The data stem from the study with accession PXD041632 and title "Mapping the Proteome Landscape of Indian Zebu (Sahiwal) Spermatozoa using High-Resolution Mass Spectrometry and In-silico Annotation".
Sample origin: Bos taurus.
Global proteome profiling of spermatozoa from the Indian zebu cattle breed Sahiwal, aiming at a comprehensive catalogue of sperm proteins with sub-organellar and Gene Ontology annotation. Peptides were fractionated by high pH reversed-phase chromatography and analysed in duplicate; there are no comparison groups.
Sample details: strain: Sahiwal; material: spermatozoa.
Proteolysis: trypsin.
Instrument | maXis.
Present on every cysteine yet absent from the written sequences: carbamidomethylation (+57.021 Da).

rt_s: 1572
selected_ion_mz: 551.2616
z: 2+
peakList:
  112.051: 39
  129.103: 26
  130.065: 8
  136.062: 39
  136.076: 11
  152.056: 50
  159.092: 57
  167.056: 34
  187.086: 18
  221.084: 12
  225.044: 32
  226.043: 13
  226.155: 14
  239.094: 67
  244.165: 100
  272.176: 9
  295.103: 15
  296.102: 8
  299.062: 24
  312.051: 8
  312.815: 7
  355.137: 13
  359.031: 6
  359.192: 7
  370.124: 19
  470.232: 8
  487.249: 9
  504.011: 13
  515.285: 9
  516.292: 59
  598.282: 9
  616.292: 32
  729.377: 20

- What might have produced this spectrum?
  EGWIEQDPK (high)

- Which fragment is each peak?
  244.165,y(2)
359.192,y(3)
487.249,y(4)
616.292,y(5)
729.377,y(6)
129.103,y(1)-H2O
226.155,y(2)-H2O
598.282,y(5)-H2O
355.137,b(3)-H2O
159.092,Imm-W